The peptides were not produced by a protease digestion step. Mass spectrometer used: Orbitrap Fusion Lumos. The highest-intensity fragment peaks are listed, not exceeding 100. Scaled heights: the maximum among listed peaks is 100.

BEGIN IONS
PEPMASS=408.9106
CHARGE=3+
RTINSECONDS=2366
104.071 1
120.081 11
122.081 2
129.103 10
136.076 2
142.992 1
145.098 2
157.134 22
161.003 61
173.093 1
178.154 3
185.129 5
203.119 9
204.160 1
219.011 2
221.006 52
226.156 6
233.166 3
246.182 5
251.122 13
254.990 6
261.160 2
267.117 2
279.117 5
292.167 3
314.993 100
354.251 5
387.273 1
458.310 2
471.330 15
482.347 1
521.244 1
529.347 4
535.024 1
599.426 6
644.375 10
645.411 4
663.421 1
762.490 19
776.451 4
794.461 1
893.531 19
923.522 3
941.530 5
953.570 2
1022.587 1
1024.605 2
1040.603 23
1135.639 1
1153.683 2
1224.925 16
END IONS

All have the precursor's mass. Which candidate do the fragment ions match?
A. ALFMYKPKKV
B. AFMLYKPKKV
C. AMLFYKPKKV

Choice A (ALFMYKPKKV). Matched b and y fragment ions: 8 for A, 5 for B and 5 for C.

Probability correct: 99%
Peak assignments: 120.081 Imm-F, 136.076 Imm-Y, 157.134 a2, 185.129 b2, 246.182 y2, 354.251 int KPK, 471.330 y4, 482.347 int KPKK, 599.426 y5, 762.490 y6, 893.531 y7, 1040.603 y8, 1153.683 y9